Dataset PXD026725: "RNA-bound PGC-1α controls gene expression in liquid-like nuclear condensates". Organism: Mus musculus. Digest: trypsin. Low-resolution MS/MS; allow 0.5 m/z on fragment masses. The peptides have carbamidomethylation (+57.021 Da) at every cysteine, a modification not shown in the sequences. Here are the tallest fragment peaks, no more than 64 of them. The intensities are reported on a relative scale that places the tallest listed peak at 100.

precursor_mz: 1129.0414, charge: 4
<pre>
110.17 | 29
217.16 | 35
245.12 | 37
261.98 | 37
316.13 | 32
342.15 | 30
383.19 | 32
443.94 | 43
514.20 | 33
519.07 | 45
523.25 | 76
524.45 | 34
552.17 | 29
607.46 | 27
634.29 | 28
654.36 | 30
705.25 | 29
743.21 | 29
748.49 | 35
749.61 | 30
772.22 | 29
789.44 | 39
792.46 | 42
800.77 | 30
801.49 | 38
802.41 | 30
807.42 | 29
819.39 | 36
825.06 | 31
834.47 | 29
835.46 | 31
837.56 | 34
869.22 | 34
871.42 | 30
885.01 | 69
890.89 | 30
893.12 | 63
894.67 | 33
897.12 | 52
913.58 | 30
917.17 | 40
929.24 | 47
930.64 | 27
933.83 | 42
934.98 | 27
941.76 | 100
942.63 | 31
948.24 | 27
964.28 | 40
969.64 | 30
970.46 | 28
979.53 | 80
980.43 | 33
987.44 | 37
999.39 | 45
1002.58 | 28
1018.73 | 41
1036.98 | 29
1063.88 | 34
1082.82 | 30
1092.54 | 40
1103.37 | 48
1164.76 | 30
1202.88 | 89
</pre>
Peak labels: 634.29 -> y6 | 819.39 -> y8 | 979.53 -> y9 | 1092.54 -> y10 | 1202.88 -> y21^2 | 261.98 -> b2 | 519.07 -> b4 | 913.58 -> b8 | 807.42 -> b14^2 | 893.12 -> b16^2 or y16^2 | 110.17 -> imm H | 980.43 -> y9+i
First choice: NM(ox)QEPIALHEMDTSNGVLLPFYDPDTSIIYLCGKGDSSIR
Confidence: 90%
Other contenders: none
Intensity explained: 22%; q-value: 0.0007; Protein match: Coronin-1C (Coro1c, Q9WUM4); Location: 252-291; Taxon: Mus musculus; Precursor neutral mass: 4512.136 Da; Stretches of unproven order: N1-M2, Q3-E4, P5-L8, H9-S14, N15-L19, P20-Y30, G33-K34, G35-R40